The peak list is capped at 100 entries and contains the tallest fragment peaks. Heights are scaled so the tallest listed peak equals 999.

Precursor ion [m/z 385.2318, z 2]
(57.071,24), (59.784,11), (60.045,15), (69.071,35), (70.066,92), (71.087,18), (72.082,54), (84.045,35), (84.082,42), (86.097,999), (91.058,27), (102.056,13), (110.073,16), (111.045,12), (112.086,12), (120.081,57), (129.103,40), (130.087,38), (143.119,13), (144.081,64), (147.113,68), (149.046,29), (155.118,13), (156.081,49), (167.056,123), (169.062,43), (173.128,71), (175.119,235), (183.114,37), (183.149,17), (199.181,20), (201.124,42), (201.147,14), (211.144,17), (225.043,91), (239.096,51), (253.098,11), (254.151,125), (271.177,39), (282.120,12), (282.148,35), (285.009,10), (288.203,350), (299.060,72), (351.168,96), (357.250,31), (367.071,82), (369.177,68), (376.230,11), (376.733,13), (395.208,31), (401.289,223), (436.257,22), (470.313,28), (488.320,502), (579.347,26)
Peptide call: [Gln->pyro-Glu]-QGISLIR (prob. 99%)
Modifications: cyclisation to pyroglutamate on the N-terminus
Chemical formula: C34H60N10O10
Error: -0.4 ppm
Matched intensity: 69%
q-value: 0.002
Protein: UDP-N-acetylmuramate--L-alanyl-gamma-D-glutamyl-meso-2,6-diaminoheptandioate ligase (mpl, A0A7H8U9Q1)
Location: 45-51
Species: Enterobacter cloacae
Precursor neutral mass: 768.449 Da
Matched peaks: 60.045 -> Imm-S; 84.045 -> a1; 86.097 -> Imm-L/I; 112.086 -> Imm-R-17; 169.062 -> b2; 173.128 -> int(IS-28); 175.119 -> y1; 183.114 -> int(IS-18); 201.124 -> int(IS); 254.151 -> a3; 271.177 -> y2-17; 282.148 -> b3; 288.203 -> y2; 351.168 -> b4-18; 369.177 -> b4; 376.230 -> parent-18^2; 401.289 -> y3; 470.313 -> y4-18; 488.320 -> y4

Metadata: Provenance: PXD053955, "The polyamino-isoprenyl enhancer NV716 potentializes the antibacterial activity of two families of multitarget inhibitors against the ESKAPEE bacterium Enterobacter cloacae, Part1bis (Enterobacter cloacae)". The specimen is from Enterobacter cloacae. Sample details: strain: ATCC 23355; material: cell lysate; extract: streptavidin enrichment of click-labelled proteins. The digestion used trypsin. The instrument in this experiment was Q Exactive Plus. These are deconvoluted peaks, so an ion of higher charge, the precursor included, can appear at its 1+ m/z.